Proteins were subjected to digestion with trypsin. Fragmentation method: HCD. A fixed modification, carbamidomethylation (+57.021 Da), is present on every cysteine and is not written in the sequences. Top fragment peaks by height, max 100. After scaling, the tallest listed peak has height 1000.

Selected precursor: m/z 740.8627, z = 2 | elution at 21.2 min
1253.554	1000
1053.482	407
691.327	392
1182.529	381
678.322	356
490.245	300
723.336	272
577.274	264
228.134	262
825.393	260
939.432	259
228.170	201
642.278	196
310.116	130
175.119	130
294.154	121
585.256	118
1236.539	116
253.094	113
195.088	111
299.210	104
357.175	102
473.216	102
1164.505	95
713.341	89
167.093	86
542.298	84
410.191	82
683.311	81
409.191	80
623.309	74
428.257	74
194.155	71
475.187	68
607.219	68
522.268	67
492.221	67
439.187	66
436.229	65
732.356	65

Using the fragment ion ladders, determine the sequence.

The precursor at m/z 740.8627 with charge 2+ has a neutral mass of 1479.711 Da.

Start at 19.018 (water plus a proton) and follow the y series from the C-terminus:
y1 175.119: +156.101 = R
y(n) 490.245: +315.126 = maybe E + W; order not shown
y(n) 577.274: +87.029 = S
y(n) 678.322: +101.048 = T
y(n) 825.393: +147.071 = F
y(n) 939.432: +114.039 = N
y(n) 1053.482: +114.050 = N
y(n) 1182.529: +129.047 = E
y(n) 1253.554: +71.025 = A
From the end of the y ladder to the whole peptide (MH+): 227.16 = maybe K + V; order not shown

b series | from N-terminus | start H+ (1.007):
b2 228.170: +227.163 = maybe K + V; order not shown
b3 299.210: +71.040 = A
b4 428.257: +129.047 = E
b5 542.298: +114.041 = N

From these steps alone: <gap 227.163>AENNFTS<gap 315.126>R.

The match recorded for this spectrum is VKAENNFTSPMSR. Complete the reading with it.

227.163: VK, 227.163 by calculation
315.126: PMS, 315.125 by calculation
The peptide's calculated mass is 1479.714 Da.

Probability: 99%
Assigned peaks: y11 at 1253.554; y9 at 1053.482; y12 2+ at 691.327; y10 at 1182.529; y6 at 678.322; y4 at 490.245; y5 at 577.274; y7 at 825.393; y8 at 939.432; b2 at 228.170; y1 at 175.119; y11-NH3 at 1236.539; b3 at 299.210; y4-NH3 at 473.216; y10-H2O at 1164.505; b5 at 542.298; b4 at 428.257; parent-NH3 2+ at 732.356